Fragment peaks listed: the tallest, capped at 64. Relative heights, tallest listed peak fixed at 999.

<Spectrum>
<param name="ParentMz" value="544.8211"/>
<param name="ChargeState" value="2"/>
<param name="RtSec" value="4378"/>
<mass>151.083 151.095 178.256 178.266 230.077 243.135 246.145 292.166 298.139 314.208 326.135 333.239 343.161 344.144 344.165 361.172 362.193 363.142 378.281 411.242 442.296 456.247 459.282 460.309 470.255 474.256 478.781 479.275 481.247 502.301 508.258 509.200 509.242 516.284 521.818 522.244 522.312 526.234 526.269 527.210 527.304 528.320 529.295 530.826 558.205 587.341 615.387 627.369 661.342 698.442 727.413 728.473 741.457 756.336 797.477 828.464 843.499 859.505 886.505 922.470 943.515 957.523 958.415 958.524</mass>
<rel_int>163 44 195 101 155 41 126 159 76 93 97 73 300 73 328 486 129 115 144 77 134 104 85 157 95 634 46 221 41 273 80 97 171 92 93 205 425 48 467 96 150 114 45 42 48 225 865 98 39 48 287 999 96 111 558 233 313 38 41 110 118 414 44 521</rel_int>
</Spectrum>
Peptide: KYPLLLDNI (prob. 98%)
Modifications: none | Bond coverage: 6 of 8 | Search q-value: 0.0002 | Measured neutral mass: 1087.628 Da | Order not fixed by the main ion series: K1-Y2, P3-L4
Peak labels: 230.077 DN internal; 246.145 y2; 292.166 b2; 343.161 y3-H2O; 344.144 y3-NH3; 361.172 y3; 456.247 y4-H2O; 474.256 y4; 479.275 b8^2+; 502.301 b4; 587.341 y5; 615.387 b5; 728.473 b6; 797.477 y7; 843.499 b7; 943.515 y8-NH3

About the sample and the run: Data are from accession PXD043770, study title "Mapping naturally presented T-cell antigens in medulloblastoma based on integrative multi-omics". Species of origin: Homo sapiens. Conditions of this sample: material: brain tumor tissue; clinical group: medulloblastoma; extract: HLA class I immunoprecipitation (W6/32). The peptides went into the measurement without being digested by a protease. Acquired on Orbitrap Fusion Lumos with CID.